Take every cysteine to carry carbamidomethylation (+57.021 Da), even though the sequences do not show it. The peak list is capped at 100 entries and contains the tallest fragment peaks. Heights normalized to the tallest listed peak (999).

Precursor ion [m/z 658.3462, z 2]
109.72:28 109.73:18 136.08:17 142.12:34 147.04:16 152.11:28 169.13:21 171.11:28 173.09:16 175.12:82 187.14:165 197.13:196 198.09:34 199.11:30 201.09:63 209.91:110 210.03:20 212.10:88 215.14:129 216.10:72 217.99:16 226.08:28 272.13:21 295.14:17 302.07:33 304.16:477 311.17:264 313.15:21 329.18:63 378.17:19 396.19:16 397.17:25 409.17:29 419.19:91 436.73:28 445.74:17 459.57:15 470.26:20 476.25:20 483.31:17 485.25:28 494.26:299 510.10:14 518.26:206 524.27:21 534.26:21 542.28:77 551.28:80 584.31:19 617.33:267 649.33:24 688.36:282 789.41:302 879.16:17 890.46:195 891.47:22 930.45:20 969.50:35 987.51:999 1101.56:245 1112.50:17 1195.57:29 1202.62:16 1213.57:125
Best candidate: LTNPTTAVVDER (99%)
Modifications: none
Monoisotopic mass: 1314.6779 Da
Precursor error: -0.1 ppm
Cleavages seen: 10 of 11
From protein: O-acetylhomoserine aminocarboxypropyltransferase (BSQ49_09370, A0A3S6QQL2)
Residues: 59-70
Taxon: Liquorilactobacillus hordei
Identified fragments: [(171.11, "int. AV"), (173.09, "int. TA"), (175.12, "y1"), (187.14, "a2"), (197.13, "b2-H2O"), (198.09, "int. TN-H2O"), (199.11, "int. PT"), (212.10, "int. NP"), (215.14, "b2"), (216.10, "int. TN"), (295.14, "int. TNP-H2O"), (304.16, "y2"), (311.17, "b3-H2O"), (313.15, "int. TNP"), (329.18, "b3"), (419.19, "y3"), (436.73, "y8-H2O^2"), (445.74, "y8^2"), (485.25, "y9-H2O^2"), (494.26, "y9^2"), (518.26, "y4"), (542.28, "y10-H2O^2"), (551.28, "y10^2"), (617.33, "y5"), (649.33, "precursor-H2O^2"), (688.36, "y6"), (789.41, "y7"), (890.46, "y8"), (969.50, "y9-H2O"), (987.51, "y9"), (1101.56, "y10")]

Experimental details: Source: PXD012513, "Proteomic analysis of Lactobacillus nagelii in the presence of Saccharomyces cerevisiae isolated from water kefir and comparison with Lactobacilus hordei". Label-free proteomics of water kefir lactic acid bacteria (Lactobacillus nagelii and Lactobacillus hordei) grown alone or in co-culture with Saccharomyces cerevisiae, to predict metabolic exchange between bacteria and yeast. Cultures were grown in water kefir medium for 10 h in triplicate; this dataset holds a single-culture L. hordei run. The digest was prepared with trypsin. Instrument: Q Exactive HF, HCD.